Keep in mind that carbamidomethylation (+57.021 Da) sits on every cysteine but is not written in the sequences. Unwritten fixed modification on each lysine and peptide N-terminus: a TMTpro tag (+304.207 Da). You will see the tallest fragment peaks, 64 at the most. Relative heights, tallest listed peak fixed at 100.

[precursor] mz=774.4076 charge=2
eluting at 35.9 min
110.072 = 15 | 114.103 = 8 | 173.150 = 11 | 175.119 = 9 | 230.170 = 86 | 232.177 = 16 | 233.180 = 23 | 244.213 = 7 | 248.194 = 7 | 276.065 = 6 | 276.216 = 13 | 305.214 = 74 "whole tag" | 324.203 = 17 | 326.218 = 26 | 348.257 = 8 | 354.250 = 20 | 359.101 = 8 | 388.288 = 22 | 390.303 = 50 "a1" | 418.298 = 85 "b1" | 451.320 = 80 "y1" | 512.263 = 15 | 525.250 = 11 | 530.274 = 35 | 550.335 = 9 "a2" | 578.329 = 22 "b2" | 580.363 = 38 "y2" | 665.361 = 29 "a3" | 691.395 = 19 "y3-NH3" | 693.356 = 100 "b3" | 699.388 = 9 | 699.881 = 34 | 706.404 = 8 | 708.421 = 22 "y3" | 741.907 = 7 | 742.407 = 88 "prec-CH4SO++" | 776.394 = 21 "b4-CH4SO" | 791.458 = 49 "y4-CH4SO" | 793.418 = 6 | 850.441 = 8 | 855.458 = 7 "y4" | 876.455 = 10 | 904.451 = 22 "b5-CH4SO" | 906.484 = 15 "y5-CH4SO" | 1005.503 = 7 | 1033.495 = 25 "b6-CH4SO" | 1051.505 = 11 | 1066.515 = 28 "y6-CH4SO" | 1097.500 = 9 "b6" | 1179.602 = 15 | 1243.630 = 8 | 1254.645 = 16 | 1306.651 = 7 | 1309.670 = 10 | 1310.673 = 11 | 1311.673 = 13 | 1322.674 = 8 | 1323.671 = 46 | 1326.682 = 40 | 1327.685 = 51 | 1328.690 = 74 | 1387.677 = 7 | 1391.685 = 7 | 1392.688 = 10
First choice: LCDM(ox)QEK (99%)
Elemental formula: C52[13C]14H112N12[15N]4O21S2
Theoretical neutral mass: 1546.7980 Da
Error: +1.7 ppm
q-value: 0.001
Protein: Isochorismatase domain-containing protein 2 (ISOC2, Q96AB3)
Measured neutral mass: 1546.801 Da
Peptide ends: one end was not made by the enzyme
Order not fixed by the main ion series: none

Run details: Derived from Homo sapiens. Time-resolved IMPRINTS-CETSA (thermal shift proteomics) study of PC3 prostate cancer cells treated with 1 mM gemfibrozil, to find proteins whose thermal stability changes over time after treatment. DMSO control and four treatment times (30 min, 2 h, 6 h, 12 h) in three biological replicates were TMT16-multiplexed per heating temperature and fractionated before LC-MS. The sample: strain: PC3; fraction: 8. Peptides were produced with trypsin as the protease. Mass spectrometer Q Exactive, fragmentation HCD.